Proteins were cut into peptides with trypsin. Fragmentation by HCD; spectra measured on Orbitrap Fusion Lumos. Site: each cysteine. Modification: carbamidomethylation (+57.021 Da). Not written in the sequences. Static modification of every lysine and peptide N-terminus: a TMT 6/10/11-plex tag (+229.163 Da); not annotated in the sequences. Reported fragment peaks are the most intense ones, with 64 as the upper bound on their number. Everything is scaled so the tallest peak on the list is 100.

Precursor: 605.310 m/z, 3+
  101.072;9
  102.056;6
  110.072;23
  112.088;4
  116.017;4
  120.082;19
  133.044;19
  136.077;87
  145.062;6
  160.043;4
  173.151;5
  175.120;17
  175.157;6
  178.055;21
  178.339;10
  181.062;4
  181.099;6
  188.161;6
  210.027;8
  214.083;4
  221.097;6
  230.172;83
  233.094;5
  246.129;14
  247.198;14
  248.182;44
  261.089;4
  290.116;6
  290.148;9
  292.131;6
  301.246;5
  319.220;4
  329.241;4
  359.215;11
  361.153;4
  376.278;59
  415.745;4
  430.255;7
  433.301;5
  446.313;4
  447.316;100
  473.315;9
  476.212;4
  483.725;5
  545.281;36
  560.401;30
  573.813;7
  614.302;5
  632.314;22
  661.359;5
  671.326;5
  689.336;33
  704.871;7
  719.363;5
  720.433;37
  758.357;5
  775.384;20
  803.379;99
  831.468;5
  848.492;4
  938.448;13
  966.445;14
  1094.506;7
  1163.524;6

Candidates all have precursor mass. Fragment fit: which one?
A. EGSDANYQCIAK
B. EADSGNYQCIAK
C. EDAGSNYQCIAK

Result: B, EADSGNYQCIAK. b and y ion matches: 10 for A, 13 for B and 11 for C.

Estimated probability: 0.99
Fragment annotation:
ion	m/z
imm(Q)	101.072
imm(E)	102.056
imm(C(cam))	133.044
imm(Y)	136.077
int(SG)	145.062
whole tag	230.172
int(YQ)	292.131
b1	359.215
y1	376.278
b2	430.255
y2	447.316
b3	545.281
y3	560.401
b4-18	614.302
b4	632.314
b5-18	671.326
b5	689.336
y11-18^2	719.363
y4	720.433
a6	775.384
b6	803.379
y5-17	831.468
y5	848.492
a7	938.448
b7	966.445
b8	1094.506